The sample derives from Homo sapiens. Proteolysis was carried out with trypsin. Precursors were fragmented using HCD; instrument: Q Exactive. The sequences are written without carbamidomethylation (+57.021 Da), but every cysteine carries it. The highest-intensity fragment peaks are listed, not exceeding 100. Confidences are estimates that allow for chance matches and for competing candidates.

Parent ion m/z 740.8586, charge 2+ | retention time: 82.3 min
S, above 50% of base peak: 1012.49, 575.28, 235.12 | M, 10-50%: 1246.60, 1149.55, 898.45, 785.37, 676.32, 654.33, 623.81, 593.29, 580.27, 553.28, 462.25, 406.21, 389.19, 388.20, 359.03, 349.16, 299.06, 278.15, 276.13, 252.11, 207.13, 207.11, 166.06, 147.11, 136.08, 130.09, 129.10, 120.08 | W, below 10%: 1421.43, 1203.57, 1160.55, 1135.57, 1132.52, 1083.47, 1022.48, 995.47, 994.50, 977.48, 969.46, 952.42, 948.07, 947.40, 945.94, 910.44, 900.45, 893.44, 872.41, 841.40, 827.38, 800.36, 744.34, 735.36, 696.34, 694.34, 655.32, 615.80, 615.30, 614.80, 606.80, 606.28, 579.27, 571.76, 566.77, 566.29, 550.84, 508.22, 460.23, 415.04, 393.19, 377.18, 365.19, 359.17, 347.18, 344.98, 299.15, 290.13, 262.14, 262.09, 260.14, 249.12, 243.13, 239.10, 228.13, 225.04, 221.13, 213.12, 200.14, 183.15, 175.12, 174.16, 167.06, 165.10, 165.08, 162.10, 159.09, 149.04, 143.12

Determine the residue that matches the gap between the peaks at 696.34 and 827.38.
Here the gap is 131.04, a match for methionine (M) with its residue mass of 131.04.

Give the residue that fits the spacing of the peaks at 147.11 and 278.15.
The gap amounts to 131.04; the matching residue is methionine (M) at residue mass 131.04.

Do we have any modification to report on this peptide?
No, none to report.

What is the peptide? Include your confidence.
* AYPHNLMTFQMK [0.99]

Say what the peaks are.
147.11 y1 | 278.15 y2 | 406.21 y3 | 553.28 y4 | 654.33 y5 | 785.37 y6 | 393.19 y6(2+) | 898.45 y7 | 1012.49 y8 | 1149.55 y9 | 575.28 y9(2+) | 1246.60 y10 | 623.81 y10(2+) | 696.34 b6 | 827.38 b7 | 1203.57 b10 | 129.10 y1-H2O | 130.09 y1-NH3 | 260.14 y2-H2O | 388.20 y3-H2O | 389.19 y3-NH3 | 995.47 y8-NH3 | 1132.52 y9-NH3 | 566.77 y9-NH3(2+) | 614.80 y10-H2O(2+) | 615.30 y10-NH3(2+) | 207.11 a2 | 200.14 int(NL-CO) | 221.13 int(TF-CO) | 228.13 int(NL) | 235.12 int(PH) | 249.12 int(TF) | 252.11 int(HN) | 276.13 int(FQ) | 349.16 int(PHN) | 359.17 int(NLM) | 365.19 int(HNL) | 377.18 int(TFQ) | 462.25 int(PHNL) | 508.22 int(MTFQ) | 593.29 int(PHNLM) | 694.34 int(PHNLMT) | 120.08 Imm-F | 136.08 Imm-Y | 615.80 y10-NH3(2+) iso1

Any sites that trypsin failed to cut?
None present.

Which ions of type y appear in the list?
y1, y2, y3, y4, y5, y6, y7, y8, y9 and y10.